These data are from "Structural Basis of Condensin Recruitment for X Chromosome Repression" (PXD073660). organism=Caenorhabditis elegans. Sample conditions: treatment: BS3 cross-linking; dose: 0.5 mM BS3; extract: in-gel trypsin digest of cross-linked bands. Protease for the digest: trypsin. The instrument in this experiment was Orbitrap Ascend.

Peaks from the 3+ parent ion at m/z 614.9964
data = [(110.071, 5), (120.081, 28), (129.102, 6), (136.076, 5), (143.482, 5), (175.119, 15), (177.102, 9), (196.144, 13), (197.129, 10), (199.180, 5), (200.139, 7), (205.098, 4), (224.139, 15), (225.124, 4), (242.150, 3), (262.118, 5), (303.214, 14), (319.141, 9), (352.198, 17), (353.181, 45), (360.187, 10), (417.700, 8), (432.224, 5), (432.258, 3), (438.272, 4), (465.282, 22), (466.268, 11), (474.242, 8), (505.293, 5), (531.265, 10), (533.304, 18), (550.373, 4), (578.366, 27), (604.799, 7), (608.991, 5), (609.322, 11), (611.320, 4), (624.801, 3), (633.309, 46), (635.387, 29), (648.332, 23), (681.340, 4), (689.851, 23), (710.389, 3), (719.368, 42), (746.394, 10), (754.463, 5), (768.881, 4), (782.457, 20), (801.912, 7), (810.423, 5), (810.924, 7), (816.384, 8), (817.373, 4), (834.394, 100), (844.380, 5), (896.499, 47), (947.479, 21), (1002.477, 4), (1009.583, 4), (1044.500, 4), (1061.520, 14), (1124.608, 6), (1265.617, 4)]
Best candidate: no reliable match